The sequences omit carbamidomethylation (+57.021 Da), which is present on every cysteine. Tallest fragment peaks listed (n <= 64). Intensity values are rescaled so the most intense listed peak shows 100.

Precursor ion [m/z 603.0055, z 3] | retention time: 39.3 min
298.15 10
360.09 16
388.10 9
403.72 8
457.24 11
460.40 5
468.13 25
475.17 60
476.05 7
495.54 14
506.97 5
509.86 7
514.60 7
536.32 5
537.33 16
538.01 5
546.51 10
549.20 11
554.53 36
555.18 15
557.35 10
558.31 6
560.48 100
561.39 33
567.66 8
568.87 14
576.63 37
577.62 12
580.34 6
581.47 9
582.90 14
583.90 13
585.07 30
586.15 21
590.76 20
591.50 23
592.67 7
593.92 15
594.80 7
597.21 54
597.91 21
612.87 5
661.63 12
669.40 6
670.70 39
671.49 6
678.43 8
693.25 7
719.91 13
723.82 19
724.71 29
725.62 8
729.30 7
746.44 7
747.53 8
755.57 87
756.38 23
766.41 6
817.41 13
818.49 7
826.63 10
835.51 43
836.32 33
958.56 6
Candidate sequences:
1. HCAVPQLIATLKN[+0.9840]GRK | 0.95
PTMs: deamidation on N13
Chemical formula: C78H135N25O22S
Monoisotopic mass: 1805.9934 Da
Bonds covered: 12 of 15
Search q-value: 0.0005
Observed mass: 1805.995 Da
Peak labels:
298.15 10 b2
360.09 16 y3
388.10 9 unassigned
403.72 8 b7^2+
457.24 11 y4-18
460.40 5 b8^2+
468.13 25 b4
475.17 60 y4
476.05 7 y4 isotope
495.54 14 unassigned
506.97 5 unassigned
509.86 7 unassigned
514.60 7 unassigned
536.32 5 unassigned
537.33 16 b10-18^2+ or a5
538.01 5 unassigned
546.51 10 b10^2+
549.20 11 unassigned
554.53 36 b15^3+
555.18 15 unassigned
557.35 10 unassigned
558.31 6 unassigned
560.48 100 unassigned
561.39 33 unassigned
567.66 8 unassigned
568.87 14 unassigned
576.63 37 unassigned
577.62 12 unassigned
580.34 6 unassigned
581.47 9 unassigned
582.90 14 unassigned
583.90 13 unassigned
585.07 30 unassigned
586.15 21 unassigned
590.76 20 unassigned
591.50 23 unassigned
592.67 7 unassigned
593.92 15 b11-18^2+
594.80 7 unassigned
597.21 54 parent-18^3+
597.91 21 unassigned
612.87 5 unassigned
661.63 12 unassigned
669.40 6 unassigned
670.70 39 y12^2+
671.49 6 unassigned
678.43 8 unassigned
693.25 7 b6
719.91 13 y13^2+
723.82 19 unassigned
724.71 29 b13^2+
725.62 8 unassigned
729.30 7 unassigned
746.44 7 unassigned
747.53 8 unassigned
755.57 87 y14^2+
756.38 23 unassigned
766.41 6 unassigned
817.41 13 y7
818.49 7 y7 isotope
826.63 10 unassigned
835.51 43 y15^2+
836.32 33 unassigned
958.56 6 unassigned

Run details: Cleavage enzyme: trypsin. Spectra were acquired by CID fragmentation. Expect fragment mass errors of up to 0.5 m/z.